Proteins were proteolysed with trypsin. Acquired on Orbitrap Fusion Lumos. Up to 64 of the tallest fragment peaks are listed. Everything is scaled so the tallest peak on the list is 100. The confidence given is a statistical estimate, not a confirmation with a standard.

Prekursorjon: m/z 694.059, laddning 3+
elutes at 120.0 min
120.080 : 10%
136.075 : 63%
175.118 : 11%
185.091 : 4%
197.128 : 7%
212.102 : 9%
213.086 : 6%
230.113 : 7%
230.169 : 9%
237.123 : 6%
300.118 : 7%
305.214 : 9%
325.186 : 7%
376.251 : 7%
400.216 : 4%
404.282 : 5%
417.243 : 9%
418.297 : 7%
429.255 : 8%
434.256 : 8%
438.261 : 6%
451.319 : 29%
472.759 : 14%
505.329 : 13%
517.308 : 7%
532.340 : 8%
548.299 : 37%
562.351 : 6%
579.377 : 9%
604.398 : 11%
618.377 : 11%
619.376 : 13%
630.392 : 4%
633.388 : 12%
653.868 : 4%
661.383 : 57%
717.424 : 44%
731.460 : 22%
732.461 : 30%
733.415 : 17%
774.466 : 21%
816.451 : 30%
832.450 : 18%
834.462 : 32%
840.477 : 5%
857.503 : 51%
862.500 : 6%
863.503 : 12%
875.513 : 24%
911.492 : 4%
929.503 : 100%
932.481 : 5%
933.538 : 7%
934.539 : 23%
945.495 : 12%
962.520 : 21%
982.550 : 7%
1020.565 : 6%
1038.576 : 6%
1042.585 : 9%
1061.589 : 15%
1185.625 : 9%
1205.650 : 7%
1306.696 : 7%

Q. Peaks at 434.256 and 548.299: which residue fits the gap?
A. Taking the difference yields 114.043, in agreement with asparagine (N), residue mass 114.043.

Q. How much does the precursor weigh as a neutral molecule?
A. 2079.155 Da, from (m/z − 1.00728) × 3.

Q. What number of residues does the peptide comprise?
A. It contains 15 residues.

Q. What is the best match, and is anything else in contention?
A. [TMTpro]-ENLLTYLPDSLTQLR [99%]

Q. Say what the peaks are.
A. y8 (929.503); immonium Y (136.075); b3 (661.383); b5-18 (857.503); y6 (717.424); b2 (548.299); b5 (875.513); b4 (774.466); y7 (832.450); a3 (633.388); y1 (175.118); intact tag (305.214); y9 (1042.585); internal TQ-18 (212.102); b1 (434.256); y11 (1306.696); internal PDS (300.118); internal TQ (230.113); y10 (1205.650); y4 (517.308); internal PD (213.086); b6 (1038.576); b6-18 (1020.565); y5 (630.392); y8-18 (911.492); internal PD-28 (185.091)

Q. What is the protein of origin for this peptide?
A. Leucine-rich repeat-containing protein 1 (Lrrc1, Q80VQ1), residues 160 to 174.

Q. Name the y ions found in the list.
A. y1, y4, y5, y6, y7, y8, y9, y10 and y11.

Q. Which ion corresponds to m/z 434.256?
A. m/z 434.256 is due to b1, that is, the first residue (E), charge 1+.